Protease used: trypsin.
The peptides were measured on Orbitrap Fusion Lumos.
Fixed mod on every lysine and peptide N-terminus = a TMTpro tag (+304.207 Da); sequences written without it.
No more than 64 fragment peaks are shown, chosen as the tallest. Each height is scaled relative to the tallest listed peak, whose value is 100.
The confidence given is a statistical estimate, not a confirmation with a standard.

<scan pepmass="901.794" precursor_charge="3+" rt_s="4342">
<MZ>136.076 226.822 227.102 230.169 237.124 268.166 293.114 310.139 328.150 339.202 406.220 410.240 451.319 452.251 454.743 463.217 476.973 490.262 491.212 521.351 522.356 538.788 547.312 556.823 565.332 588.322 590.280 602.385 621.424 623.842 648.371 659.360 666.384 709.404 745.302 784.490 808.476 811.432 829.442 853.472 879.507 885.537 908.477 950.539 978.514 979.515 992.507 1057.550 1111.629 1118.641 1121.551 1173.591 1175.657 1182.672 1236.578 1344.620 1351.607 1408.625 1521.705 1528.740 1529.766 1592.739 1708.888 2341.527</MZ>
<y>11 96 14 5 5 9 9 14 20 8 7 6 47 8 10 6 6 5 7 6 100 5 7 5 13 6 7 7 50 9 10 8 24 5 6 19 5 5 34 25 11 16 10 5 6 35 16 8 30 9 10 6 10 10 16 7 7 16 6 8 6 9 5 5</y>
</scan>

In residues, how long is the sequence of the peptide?
18 residues long.

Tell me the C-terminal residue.
That is lysine (K).

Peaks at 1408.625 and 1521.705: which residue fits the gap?
Taking the difference yields 113.080, in agreement with leucine or isoleucine (L/I), residue mass 113.084.

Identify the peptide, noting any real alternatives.
M(+15.99)ITYYEDN(+0.98)GIAPETYVAK
Assignment confidence: confident, 99%

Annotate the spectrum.
136.076 (imm. Y), 227.102 (PE internal), 293.114 (YE internal), 310.139 (PET-H2O internal), 328.150 (PET internal), 339.202 (GIAP internal), 451.319 (y1), 452.251 (b1), 491.212 (PETY internal), 522.356 (y2), 547.312 (y7-H2O 2+), 565.332 (b2), 590.280 (PETYV internal), 602.385 (b3-CH4SO), 621.424 (y3), 648.371 (y9 2+), 666.384 (b3), 784.490 (y4), 811.432 (b4-H2O), 829.442 (b4), 885.537 (y5), 992.507 (b5), 1057.550 (b6-CH4SO), 1111.629 (y7), 1121.551 (b6), 1182.672 (y8), 1236.578 (b7), 1344.620 (b9-CH4SO), 1351.607 (b8), 1408.625 (b9), 1521.705 (b10), 1528.740 (b11-CH4SO), 1592.739 (b11)

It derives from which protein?
LysM domain-containing protein (Bd0063, Q6MRL4), residues 250 to 267.

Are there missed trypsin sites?
No, none.